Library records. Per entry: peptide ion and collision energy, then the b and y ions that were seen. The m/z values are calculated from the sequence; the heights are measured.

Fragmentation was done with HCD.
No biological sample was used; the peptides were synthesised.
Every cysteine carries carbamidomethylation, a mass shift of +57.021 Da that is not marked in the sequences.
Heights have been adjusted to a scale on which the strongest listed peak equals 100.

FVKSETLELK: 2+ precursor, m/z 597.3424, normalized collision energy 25
147.11 [16] y1,
247.14 [19] b2,
260.20 [25] y2,
375.24 [4] b3,
389.24 [2] y3,
462.27 [5] b4,
467.75 [2] b8++,
474.27 [100] y8++,
502.32 [2] y4,
523.81 [20] y9++,
591.31 [3] b5,
603.37 [5] y5,
692.36 [1] b6,
732.41 [8] y6,
805.45 [5] b7,
819.45 [59] y7,
934.49 [16] b8,
947.54 [58] y8,
1046.61 [1] y9,
1047.57 [8] b9

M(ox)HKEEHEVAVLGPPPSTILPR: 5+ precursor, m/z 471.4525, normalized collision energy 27
175.12 [10] y1,
193.13 [1] y3++,
272.17 [42] y2,
285.10 [4] b2,
300.20 [2] y5++,
369.83 [3] b9+++,
385.26 [43] y3,
392.24 [3] y7++,
440.55 [2] b11+++,
440.77 [22] y8++,
459.56 [11] b12+++,
469.20 [9] b7++,
489.29 [19] y9++,
491.91 [4] b13+++,
498.34 [19] y4,
517.80 [5] y10++,
518.73 [16] b8++,
554.25 [100] b9++,
599.39 [10] y5,
603.78 [96] b10++,
660.32 [6] b11++,
686.42 [6] y6,
688.84 [67] b12++,
737.36 [7] b13++,
783.47 [15] y7,
785.89 [3] b14++,
880.53 [16] y8

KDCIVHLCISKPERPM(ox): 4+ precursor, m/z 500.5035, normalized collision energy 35
166.05 [97] y1,
244.13 [8] b2,
263.11 [33] y2,
323.15 [61] y5++,
377.19 [21] b6++,
387.20 [5] y6++,
419.21 [6] y3,
430.72 [6] y7++,
433.73 [8] b7++,
461.90 [6] y11+++,
494.92 [9] y12+++,
513.75 [22] b8++,
517.24 [6] b4,
548.25 [17] y4,
567.28 [16] y9++,
570.29 [8] b9++,
585.96 [6] y14+++,
613.80 [10] b10++,
616.31 [13] b5,
623.82 [20] y10++,
624.30 [22] y15+++,
645.30 [100] y5,
677.85 [5] b11++,
692.35 [19] y11++,
741.88 [14] y12++,
753.37 [11] b6,
773.40 [5] y6,
860.43 [10] y7,
866.46 [5] b7